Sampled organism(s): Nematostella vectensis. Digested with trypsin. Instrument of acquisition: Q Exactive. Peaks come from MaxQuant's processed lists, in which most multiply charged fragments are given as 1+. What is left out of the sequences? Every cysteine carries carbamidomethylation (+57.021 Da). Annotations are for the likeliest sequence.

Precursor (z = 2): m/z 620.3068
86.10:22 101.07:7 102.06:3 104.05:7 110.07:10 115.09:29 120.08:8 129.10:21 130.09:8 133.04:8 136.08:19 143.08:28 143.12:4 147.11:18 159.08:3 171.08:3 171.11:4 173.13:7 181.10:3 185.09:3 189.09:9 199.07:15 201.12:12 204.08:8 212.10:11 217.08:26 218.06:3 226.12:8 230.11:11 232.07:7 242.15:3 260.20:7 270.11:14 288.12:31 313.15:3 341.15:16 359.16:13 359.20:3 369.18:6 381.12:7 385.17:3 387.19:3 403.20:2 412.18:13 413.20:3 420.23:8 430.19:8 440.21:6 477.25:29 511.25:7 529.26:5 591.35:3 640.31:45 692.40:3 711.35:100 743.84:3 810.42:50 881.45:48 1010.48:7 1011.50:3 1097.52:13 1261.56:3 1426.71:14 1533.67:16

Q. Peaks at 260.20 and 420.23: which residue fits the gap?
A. Gap 160.03: cysteine (C) with carbamidomethylation, residue mass 160.03.

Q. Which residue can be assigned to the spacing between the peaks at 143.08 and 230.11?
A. The residue matching the gap of 87.03 is serine (S), residue mass 87.03.

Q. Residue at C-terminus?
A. Lysine, written K.

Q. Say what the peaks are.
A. 147.11 (y1) | 260.20 (y2) | 420.23 (y3) | 477.25 (y4) | 640.31 (y5) | 711.35 (y6) | 810.42 (y7) | 881.45 (y8) | 1097.52 (y10) | 143.08 (b2) | 230.11 (b3) | 359.16 (b4) | 430.19 (b5) | 529.26 (b6) | 129.10 (y1-H2O) | 130.09 (y1-NH3) | 403.20 (y3-NH3) | 212.10 (b3-H2O) | 341.15 (b4-H2O) | 412.18 (b5-H2O) | 511.25 (b6-H2O) | 115.09 (a2) | 143.12 (int AV-CO) | 159.08 (int AS) | 171.11 (int AV) | 189.09 (int SE-CO) | 199.07 (int SE-H2O) | 217.08 (int SE) | 218.06 (int GC) | 242.15 (int AVA) | 270.11 (int ASE-H2O) | 288.12 (int ASE) | 381.12 (int YGC) | 387.19 (int SEAV) | 86.10 (L/I immonium) | 102.06 (E immonium) | 133.04 (C(cam) immonium) | 136.08 (Y immonium)

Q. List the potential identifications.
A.
  AASEAVAYGCIK	firm